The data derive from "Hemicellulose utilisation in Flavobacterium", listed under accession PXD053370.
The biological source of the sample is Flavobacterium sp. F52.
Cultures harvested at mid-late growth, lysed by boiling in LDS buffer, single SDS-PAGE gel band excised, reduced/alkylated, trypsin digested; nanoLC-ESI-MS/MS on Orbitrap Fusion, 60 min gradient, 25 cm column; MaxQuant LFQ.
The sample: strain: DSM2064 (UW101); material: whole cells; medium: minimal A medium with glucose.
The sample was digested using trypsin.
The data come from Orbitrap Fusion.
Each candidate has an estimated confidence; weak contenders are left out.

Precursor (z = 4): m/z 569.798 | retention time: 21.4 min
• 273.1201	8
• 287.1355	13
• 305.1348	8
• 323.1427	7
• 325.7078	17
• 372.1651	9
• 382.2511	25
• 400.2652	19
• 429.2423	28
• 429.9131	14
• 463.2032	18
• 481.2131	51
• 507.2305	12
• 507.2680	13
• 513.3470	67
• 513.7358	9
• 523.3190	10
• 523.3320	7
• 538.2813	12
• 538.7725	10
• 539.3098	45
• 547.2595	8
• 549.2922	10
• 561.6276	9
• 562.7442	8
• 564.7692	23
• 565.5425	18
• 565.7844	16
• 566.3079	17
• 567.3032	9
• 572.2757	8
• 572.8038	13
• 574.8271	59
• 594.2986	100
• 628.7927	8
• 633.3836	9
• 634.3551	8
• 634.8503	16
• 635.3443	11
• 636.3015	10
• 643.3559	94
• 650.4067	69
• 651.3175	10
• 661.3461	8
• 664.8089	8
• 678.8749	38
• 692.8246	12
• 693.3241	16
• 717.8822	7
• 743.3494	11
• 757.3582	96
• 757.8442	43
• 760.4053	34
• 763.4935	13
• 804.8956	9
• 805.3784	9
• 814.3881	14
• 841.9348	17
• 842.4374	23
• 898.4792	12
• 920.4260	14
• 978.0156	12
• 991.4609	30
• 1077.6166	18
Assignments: 400.2652: y3; 513.3470: y4; 650.4067: y5; 325.7078: y5^2; 763.4935: y6; 382.2511: y6^2; 1077.6166: y10; 539.3098: y10^2; 574.8271: y11^2; 643.3559: y12^2; 429.2423: y12^3; 678.8749: y13^2; 760.4053: y14^2; 507.2680: y14^3; 841.9348: y15^2; 561.6276: y15^3; 898.4792: y16^2; 323.1427: b3; 481.2131: b5; 594.2986: b6; 757.3582: b7; 920.4260: b8; 991.4609: b9; 564.7692: b10^2; 628.7927: b12^2; 692.8246: b14^2; 633.3836: y5-NH3; 566.3079: y11-NH3^2; 634.3551: y12-H2O^2; 634.8503: y12-NH3^2; 305.1348: b3-H2O; 463.2032: b5-H2O; 805.3784: b16-NH3^2; 565.5425: p-NH3^4; 273.1201: int GQS; 287.1355: int QSA; 372.1651: int YAH; 693.3241: b14^2 13C; 842.4374: y15^2 13C
Hits: {"HGQSAIYYAHAGAGELHLRPK": "confident, 99%"}
Molecular formula: C102H154N32O28
Theoretical neutral mass: 2275.1610 Da
Bonds covered: 14 of 20
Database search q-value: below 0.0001